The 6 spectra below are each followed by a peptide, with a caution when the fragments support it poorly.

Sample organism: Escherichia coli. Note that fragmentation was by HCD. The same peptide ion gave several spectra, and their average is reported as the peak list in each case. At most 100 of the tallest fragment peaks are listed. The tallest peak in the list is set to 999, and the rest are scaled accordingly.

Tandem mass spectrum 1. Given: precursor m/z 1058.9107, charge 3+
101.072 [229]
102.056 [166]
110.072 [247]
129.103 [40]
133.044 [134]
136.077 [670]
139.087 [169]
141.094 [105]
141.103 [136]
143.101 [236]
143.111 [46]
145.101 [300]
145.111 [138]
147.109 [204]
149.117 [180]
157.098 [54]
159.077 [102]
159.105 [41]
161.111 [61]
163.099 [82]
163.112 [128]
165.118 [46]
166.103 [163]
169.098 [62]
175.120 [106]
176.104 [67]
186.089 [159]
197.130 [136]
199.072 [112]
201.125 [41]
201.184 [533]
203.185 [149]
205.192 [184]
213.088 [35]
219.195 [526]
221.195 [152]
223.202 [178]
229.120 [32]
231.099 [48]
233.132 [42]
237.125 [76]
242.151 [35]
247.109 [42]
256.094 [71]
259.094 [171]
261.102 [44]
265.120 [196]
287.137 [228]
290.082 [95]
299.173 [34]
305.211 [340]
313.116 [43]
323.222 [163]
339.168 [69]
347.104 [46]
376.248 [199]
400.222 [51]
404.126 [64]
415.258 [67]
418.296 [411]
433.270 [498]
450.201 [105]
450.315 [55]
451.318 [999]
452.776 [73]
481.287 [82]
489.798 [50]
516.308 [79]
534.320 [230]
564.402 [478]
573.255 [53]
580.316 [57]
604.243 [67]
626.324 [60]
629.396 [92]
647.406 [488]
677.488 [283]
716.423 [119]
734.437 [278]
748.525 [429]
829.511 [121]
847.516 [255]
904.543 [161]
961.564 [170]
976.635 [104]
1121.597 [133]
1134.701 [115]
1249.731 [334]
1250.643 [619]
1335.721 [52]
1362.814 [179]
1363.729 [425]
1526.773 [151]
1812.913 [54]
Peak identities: 451.32 is y_1+ +K[iTRAQ8plex], 564.40 is y_2+ +L, 677.49 is y_3+ +L, 748.53 is y_4+ +A, 976.64 is y_6+ +EV, 1134.70 is y_8+ +GT, 1249.73 is y_9+ +N[Deamidated], 1362.81 is y_10+ +L, 433.27 is b_1+ +[iTRAQ8plex]-Q, 534.32 is b_2+ +T, 647.41 is b_3+ +I, 734.44 is b_4+ +S, 847.52 is b_5+ +L, 904.54 is b_6+ +G, 961.56 is b_7+ +G, 1121.60 is b_8+ +C[Carbamidomethyl], 1250.64 is b_9+ +E, 1363.73 is b_10+ +I, 1526.77 is b_11+ +Y, 1812.91 is b_14+ +TGQ, 516.31 is b_2-H2O+, 629.40 is b_3-H2O+, 716.42 is b_4-H2O+, 829.51 is b_5-H2O+, 1335.72 is a_10+, 159.08 is internal-TG, 186.09 is internal-GQ, 201.13 is internal-IS, 213.09 is internal-TE-H2O, 229.12 is internal-LN[Deamidated], 231.10 is internal-TE, 237.13 is internal-YT-CO, 242.15 is internal-QL, 247.11 is internal-YT-H2O, 265.12 is internal-YT, 287.14 is internal-TGQ, 290.08 is internal-C[Carbamidomethyl]E, 299.17 is internal-GQL, 347.10 is internal-GC[Carbamidomethyl]E, 400.22 is internal-TGQL, 404.13 is internal-GGC[Carbamidomethyl]E, 415.26 is internal-TISL, 450.20 is internal-YTGQ, 101.07 is imm Q, 102.06 is imm E, 133.04 is imm C(cam), 136.08 is imm Y, 305.21 is cleaved tag
Shortlist: {"[iTRAQ8plex]-QTISLGGC[Carbamidomethyl]EIYTGQLN[Deamidated]GTEVALLK[iTRAQ8plex]": "99%"}
Calculated monoisotopic mass: 3173.7103 Da

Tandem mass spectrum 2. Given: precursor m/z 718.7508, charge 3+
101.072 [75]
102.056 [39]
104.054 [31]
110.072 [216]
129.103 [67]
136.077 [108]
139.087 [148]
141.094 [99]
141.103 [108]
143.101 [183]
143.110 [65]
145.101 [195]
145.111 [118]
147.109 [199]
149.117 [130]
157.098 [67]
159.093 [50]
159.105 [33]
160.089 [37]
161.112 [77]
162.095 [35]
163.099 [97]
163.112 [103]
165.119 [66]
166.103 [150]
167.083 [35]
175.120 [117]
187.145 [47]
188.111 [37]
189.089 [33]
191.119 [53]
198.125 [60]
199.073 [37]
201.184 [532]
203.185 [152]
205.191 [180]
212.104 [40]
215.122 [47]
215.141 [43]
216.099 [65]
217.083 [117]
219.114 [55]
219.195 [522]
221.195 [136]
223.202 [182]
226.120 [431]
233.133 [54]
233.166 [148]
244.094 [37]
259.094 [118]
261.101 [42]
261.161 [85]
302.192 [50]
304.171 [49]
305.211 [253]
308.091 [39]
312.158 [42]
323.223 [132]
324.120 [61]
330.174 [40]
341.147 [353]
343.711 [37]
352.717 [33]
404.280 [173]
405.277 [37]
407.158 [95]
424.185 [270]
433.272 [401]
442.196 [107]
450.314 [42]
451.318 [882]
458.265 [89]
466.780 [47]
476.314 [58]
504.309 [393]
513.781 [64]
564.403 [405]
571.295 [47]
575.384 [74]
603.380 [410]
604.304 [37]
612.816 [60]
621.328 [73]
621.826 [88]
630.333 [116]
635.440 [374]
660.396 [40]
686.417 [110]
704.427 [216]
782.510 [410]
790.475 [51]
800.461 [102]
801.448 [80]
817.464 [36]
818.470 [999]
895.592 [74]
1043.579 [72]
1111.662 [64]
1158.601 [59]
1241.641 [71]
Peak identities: 451.32 is y_1+ +K[iTRAQ8plex], 564.40 is y_2+ +I, 635.44 is y_3+ +A, 782.51 is y_4+ +F, 895.59 is y_5+ +L, 1111.66 is y_7+ +N[Deamidated]T, 433.27 is b_1+ +[iTRAQ8plex]-Q, 504.31 is b_2+ +A, 603.38 is b_3+ +V, 704.43 is b_4+ +T, 818.47 is b_5+ +N, 1043.58 is b_7+ +PQ, 1158.60 is b_8+ +N[Deamidated], 817.46 is y_12-NH3++, 686.42 is b_4-H2O+, 800.46 is b_5-H2O+, 801.45 is b_5-NH3+, 1241.64 is b_9-H2O+, 405.28 is a_1+, 476.31 is a_2+, 575.38 is a_3+, 790.48 is a_5+, 341.15 is internal-PQN[Deamidated], 442.20 is internal-PQN[Deamidated]T, 101.07 is imm Q, 305.21 is cleaved tag
Shortlist: {"[iTRAQ8plex]-QAVTNPQN[Deamidated]TLFAIK[iTRAQ8plex]": "99%"}
Calculated monoisotopic mass: 2153.2306 Da

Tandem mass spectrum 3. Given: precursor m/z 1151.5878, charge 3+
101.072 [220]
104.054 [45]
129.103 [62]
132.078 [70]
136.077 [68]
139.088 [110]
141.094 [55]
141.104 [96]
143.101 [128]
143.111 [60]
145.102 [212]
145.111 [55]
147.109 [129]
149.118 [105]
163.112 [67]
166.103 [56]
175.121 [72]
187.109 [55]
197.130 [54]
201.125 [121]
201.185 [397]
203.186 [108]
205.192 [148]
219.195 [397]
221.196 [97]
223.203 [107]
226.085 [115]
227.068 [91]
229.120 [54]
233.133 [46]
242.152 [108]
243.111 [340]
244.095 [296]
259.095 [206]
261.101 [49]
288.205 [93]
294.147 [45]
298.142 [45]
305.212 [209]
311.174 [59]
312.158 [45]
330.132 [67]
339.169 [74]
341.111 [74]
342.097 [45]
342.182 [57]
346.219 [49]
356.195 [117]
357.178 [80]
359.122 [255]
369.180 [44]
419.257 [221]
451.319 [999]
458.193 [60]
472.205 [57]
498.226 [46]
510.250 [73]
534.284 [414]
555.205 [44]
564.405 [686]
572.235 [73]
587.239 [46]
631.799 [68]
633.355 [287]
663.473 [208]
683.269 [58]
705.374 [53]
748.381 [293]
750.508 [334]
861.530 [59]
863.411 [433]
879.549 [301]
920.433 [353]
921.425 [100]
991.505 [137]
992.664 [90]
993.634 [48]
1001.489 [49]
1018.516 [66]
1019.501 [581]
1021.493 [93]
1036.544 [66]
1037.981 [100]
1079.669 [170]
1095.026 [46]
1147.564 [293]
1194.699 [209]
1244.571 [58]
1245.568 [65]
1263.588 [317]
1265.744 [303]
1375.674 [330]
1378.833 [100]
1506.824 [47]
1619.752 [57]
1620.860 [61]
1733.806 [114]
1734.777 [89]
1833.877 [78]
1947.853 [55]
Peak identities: 451.32 is y_1+ +K[iTRAQ8plex], 564.41 is y_2+ +L, 663.47 is y_3+ +V, 750.51 is y_4+ +S, 879.55 is y_5+ +E, 1079.67 is y_7+ +SL, 1194.70 is y_8+ +D, 1265.74 is y_9+ +A, 1378.83 is y_10+ +L, 419.26 is b_1+ +[iTRAQ8plex]-N, 534.28 is b_2+ +D, 633.36 is b_3+ +V, 748.38 is b_4+ +D, 863.41 is b_5+ +D, 920.43 is b_6+ +G, 1019.50 is b_7+ +V, 1147.56 is b_8+ +Q, 1375.67 is b_10+ +DI, 1733.81 is b_13+ +QN[Deamidated]D, 861.53 is y_5-H2O+, 1001.49 is b_7-H2O+, 1244.57 is b_9-H2O+, 1245.57 is b_9-NH3+, 991.51 is a_7+, 187.11 is internal-SV, 201.13 is internal-SL, 229.12 is internal-DI, 242.15 is internal-IQ, 243.11 is internal-NQ, 244.10 is internal-QD, 330.13 is internal-DVD, 342.18 is internal-VNQ, 356.20 is internal-NQL, 357.18 is internal-QDI, 359.12 is internal-QN[Deamidated]D, 458.19 is internal-QN[Deamidated]DV, 472.21 is internal-DIQN[Deamidated], 101.07 is imm Q, 305.21 is cleaved tag, 921.43 is b_6+ isotope
Shortlist: {"[iTRAQ8plex]-NDVDDGVQDIQN[Deamidated]DVNQLADSLESVLK[iTRAQ8plex]": "80%", "[iTRAQ8plex]-NDVDDGVQDIQNDVN[Deamidated]QLADSLESVLK[iTRAQ8plex]": "15%"}
These differ only in where the modification sits.

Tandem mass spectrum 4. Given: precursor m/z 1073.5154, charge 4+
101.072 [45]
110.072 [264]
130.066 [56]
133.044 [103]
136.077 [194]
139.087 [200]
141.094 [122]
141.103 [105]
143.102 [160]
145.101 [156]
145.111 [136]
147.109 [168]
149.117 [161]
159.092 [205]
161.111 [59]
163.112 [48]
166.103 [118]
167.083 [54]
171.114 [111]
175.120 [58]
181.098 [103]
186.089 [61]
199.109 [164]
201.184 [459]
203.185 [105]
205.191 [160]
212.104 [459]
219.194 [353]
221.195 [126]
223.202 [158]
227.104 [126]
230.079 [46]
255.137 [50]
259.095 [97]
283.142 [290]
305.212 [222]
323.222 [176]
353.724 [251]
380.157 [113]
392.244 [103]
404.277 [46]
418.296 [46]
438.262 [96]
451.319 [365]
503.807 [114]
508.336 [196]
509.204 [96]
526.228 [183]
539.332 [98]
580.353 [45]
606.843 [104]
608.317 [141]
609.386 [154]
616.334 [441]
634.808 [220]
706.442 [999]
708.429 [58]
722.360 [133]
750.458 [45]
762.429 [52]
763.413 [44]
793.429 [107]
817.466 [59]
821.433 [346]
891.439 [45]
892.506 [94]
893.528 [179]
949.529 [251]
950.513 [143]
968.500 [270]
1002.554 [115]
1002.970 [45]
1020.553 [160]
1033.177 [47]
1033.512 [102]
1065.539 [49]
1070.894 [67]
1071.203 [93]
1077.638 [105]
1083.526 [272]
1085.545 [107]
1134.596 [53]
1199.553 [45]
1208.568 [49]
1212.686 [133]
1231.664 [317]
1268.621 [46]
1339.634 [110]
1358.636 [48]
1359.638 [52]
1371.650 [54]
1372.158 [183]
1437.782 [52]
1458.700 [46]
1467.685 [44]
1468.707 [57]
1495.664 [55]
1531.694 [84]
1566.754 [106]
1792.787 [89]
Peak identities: 451.32 is y_1+ +K[iTRAQ8plex], 508.34 is y_2+ +G, 609.39 is y_3+ +T, 706.44 is y_4+ +P, 353.72 is y_4++, 892.51 is y_6+ +GE, 949.53 is y_7+ +G, 1020.55 is y_8+ +A, 1134.60 is y_9+ +N, 1231.66 is y_10+ +P, 616.33 is y_10++, 392.24 is b_1+ +[iTRAQ8plex]-S, 608.32 is b_3+ +SE, 722.36 is b_5+ +GG, 821.43 is b_6+ +V, 968.50 is b_7+ +F, 1083.53 is b_8+ +N[Deamidated], 1268.62 is b_10+ +NA, 1339.63 is b_11+ +A, 1467.69 is b_12+ +Q, 1566.75 is b_13+ +V, 1002.97 is b_16++ +WN[Deamidated]H, 1208.57 is b_19++ +TFY, 1358.64 is b_21++ +WN, 817.47 is y_5-H2O+, 1002.55 is y_8-H2O+, 1065.54 is b_8-H2O+, 1199.55 is b_19-H2O++, 793.43 is a_6+, 171.11 is internal-PT-CO, 181.10 is internal-PT-H2O, 186.09 is internal-NA, 199.11 is internal-PT, 212.10 is internal-PN, 227.10 is internal-EP, 230.08 is internal-N[Deamidated]N, 283.14 is internal-APN, 526.23 is internal-PNAGGE, 101.07 is imm Q, 110.07 is imm H, 133.04 is imm C(cam), 136.08 is imm Y, 159.09 is imm W, 305.21 is cleaved tag, 1468.71 is b_12+ isotope
Shortlist: {"[iTRAQ8plex]-SSEGGVFN[Deamidated]NAAQVWN[Deamidated]HTFYWNC[Carbamidomethyl]LAPNAGGEPTGK[iTRAQ8plex]": "85%", "[iTRAQ8plex]-SSEGGVFN[Deamidated]NAAQVWNHTFYWN[Deamidated]C[Carbamidomethyl]LAPNAGGEPTGK[iTRAQ8plex]": "10%"}
These differ only in where the modification sits.
Calculated monoisotopic mass: 4290.0326 Da

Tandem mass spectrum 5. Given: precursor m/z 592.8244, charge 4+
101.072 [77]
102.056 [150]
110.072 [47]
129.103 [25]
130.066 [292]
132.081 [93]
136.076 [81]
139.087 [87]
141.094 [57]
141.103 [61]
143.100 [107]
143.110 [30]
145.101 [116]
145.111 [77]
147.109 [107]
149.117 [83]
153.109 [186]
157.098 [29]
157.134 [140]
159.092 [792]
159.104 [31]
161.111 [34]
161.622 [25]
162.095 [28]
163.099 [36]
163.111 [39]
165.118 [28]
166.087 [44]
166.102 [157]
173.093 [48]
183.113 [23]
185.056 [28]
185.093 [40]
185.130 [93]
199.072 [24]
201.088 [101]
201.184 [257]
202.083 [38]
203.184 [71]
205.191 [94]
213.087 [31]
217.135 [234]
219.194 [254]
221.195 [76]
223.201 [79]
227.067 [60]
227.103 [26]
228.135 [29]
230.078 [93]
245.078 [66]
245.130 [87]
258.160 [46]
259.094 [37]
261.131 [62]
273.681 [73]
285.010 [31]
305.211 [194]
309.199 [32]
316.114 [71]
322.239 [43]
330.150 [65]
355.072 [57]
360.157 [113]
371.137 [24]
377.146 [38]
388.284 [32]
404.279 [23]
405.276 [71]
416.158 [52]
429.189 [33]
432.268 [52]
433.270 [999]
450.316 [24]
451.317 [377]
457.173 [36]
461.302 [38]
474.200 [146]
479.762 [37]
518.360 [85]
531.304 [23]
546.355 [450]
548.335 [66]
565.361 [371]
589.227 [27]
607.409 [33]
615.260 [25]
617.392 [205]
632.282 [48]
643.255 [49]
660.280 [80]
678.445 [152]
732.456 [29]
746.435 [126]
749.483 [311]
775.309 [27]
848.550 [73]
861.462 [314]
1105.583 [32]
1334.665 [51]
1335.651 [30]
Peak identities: 451.32 is y_1+ +K[iTRAQ8plex], 565.36 is y_2+ +N, 678.45 is y_3+ +L, 749.48 is y_4+ +A, 848.55 is y_5+ +V, 433.27 is b_1+ +[iTRAQ8plex]-Q, 546.36 is b_2+ +L, 617.39 is b_3+ +A, 746.44 is b_4+ +E, 861.46 is b_5+ +D, 1105.58 is b_7+ +PF, 1334.67 is b_9+ +N[Deamidated]N, 548.34 is y_2-NH3+, 732.46 is y_4-NH3+, 405.28 is a_1+, 518.36 is a_2+, 157.13 is internal-LA-CO, 173.09 is internal-AE-CO, 185.09 is internal-DP-CO, 185.13 is internal-LA, 201.09 is internal-AE, 202.08 is internal-N[Deamidated]N-CO, 213.09 is internal-DP, 217.14 is internal-PF-CO, 227.07 is internal-ED-H2O, 228.14 is internal-LN, 230.08 is internal-N[Deamidated]N, 245.08 is internal-ED, 245.13 is internal-PF, 316.11 is internal-AED, 360.16 is internal-DPF, 377.15 is internal-FN[Deamidated]N, 416.16 is internal-N[Deamidated]NW, 474.20 is internal-PFN[Deamidated]N, 660.28 is internal-PFN[Deamidated]NW, 101.07 is imm Q, 102.06 is imm E, 159.09 is imm W, 305.21 is cleaved tag, 1335.65 is b_9+ isotope
Shortlist: {"[iTRAQ8plex]-QLAEDPFN[Deamidated]NWVALNK[iTRAQ8plex]": "50%", "[iTRAQ8plex]-QLAEDPFNN[Deamidated]WVALNK[iTRAQ8plex]": "50%"}
These differ only in where the modification sits.

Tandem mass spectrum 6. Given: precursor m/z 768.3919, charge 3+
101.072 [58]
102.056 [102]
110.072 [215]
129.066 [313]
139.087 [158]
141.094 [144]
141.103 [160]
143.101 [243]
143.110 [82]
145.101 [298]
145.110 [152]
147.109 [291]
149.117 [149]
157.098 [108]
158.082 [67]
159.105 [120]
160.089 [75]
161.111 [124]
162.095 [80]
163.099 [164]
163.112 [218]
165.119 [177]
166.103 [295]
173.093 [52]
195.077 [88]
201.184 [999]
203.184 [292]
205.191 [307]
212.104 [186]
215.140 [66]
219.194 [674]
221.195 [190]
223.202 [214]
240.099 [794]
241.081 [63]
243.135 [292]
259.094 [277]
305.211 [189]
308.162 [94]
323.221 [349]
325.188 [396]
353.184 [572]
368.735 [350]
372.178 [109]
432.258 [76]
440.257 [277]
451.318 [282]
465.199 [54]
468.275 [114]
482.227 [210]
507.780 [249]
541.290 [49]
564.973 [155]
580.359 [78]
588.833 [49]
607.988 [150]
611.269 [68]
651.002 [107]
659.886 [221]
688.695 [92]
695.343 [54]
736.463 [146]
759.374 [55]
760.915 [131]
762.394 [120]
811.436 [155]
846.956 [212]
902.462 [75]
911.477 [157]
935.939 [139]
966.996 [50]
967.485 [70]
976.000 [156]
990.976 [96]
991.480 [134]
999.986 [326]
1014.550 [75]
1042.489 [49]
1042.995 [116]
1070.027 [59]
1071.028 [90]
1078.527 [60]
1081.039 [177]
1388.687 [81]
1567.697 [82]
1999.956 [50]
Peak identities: 451.32 is y_1+ +K[iTRAQ8plex], 580.36 is y_2+ +E, 736.46 is y_3+ +R, 368.74 is y_3++, 1014.55 is y_5+ +YD, 507.78 is y_5++, 1388.69 is y_9+, 759.37 is y_10++ +E, 1567.70 is b_11+, 935.94 is y_13-NH3++, 762.39 is prec-H2O+++, 101.07 is imm Q, 102.06 is imm E, 305.21 is cleaved tag
Shortlist: {"[iTRAQ8plex]-Q[Gln->pyro-Glu]QIEEATSDYDREK[iTRAQ8plex]": "90%"}
Calculated monoisotopic mass: 2302.1538 Da